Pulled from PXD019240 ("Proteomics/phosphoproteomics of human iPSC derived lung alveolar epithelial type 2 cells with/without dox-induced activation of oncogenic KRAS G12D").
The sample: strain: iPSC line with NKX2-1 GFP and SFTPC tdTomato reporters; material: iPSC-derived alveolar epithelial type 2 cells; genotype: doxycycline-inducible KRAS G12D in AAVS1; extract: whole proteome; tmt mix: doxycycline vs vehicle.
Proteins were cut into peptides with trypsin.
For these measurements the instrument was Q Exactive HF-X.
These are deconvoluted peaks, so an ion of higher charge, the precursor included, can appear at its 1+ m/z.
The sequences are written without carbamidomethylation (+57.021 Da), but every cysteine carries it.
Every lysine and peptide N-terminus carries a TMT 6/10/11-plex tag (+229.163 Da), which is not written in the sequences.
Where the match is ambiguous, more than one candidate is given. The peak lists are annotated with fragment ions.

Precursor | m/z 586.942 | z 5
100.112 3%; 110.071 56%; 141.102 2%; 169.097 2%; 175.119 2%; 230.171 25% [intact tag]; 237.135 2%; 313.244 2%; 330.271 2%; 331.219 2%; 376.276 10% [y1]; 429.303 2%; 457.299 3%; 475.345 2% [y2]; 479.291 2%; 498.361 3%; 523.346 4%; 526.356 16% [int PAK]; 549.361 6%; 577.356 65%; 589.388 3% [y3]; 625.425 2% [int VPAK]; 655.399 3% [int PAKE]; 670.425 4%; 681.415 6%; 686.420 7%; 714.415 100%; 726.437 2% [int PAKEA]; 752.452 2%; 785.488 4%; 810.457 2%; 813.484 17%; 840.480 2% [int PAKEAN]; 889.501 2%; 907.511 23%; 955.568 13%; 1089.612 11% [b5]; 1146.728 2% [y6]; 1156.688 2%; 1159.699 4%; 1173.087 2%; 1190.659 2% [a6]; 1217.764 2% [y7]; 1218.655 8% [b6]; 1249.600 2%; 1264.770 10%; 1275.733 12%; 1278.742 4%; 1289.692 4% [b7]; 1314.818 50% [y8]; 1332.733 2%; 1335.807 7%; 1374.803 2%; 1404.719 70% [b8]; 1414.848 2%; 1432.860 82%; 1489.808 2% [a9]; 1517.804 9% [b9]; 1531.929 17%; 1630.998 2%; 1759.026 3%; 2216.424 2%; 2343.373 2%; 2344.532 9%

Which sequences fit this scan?
WKNSDEADLVPAKEANVK
Chance of being right: 99%

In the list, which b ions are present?
b5, b6, b7, b8 and b9.

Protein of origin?
Chromobox protein homolog 1 (CBX1, P83916), residues 138 to 155.

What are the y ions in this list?
y1, y2, y3, y6, y7 and y8.